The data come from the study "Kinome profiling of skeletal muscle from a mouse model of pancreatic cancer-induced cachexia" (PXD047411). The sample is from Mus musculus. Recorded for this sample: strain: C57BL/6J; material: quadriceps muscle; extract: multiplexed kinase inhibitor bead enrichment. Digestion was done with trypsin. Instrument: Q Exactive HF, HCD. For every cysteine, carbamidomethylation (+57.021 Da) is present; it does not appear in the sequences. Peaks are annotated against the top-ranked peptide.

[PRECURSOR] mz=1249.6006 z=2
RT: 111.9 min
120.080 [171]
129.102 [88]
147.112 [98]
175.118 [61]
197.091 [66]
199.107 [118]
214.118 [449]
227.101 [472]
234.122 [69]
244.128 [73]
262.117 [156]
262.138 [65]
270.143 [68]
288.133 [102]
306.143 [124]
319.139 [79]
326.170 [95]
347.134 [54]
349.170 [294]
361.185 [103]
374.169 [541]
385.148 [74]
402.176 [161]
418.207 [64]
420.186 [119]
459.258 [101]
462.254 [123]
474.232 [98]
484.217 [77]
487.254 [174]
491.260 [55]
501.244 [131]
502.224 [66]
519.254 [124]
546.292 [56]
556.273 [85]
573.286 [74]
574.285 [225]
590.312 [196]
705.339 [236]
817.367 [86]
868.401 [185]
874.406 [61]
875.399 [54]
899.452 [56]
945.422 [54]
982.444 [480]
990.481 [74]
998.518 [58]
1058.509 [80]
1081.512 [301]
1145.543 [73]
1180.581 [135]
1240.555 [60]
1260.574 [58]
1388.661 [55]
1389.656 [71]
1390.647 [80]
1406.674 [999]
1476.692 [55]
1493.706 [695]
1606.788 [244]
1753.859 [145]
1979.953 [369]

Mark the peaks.
1406.674: y12; 1493.706: y13; 374.169: PEF internal; 982.444: y8; 227.101: PE internal; 214.118: b2; 1979.953: y17; 1081.512: y9; 349.170: y3; 1606.788: y14; 705.339: y6; 574.285: PEFLS internal; 590.312: y5; 868.401: y7; 487.254: PEFL internal; 120.080: imm(F); 262.117: NF internal; 1753.859: y15; 1180.581: y10; 501.244: b5-H2O; 519.254: b5; 306.143: FGT internal; 462.254: y4; 420.186: NFGT internal; 199.107: TP internal; 361.185: b3; 288.133: FGT-H2O internal; 147.112: y1; 326.170: PEV internal; 129.102: y1-H2O; 319.139: NFG internal; 990.481: y17^2; 573.286: y5-NH3; 244.128: y2-H2O; 1389.656: y12-NH3; 234.122: NF-CO internal; 197.091: b2-NH3; 502.224: b5-NH3; 262.138: y2; 418.207: b4; 874.406: b8-H2O; 1388.661: y12-H2O; 491.260: a5; 1476.692: y13-NH3

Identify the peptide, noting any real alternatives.
VNFGTPEFLSPEVVNYDQISDK (almost certain, 99%)

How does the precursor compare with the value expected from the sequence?
Calculation gives m/z 1249.6079, hence an error of -5.9 ppm.

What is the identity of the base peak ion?
m/z 1406.674: y12, the last 12 residues (PEVVNYDQISDK), charge 1+.

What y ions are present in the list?
y1, y2, y3, y4, y5, y6, y7, y8, y9, y10, y12, y13, y14, y15 and y17.

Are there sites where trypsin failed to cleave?
None.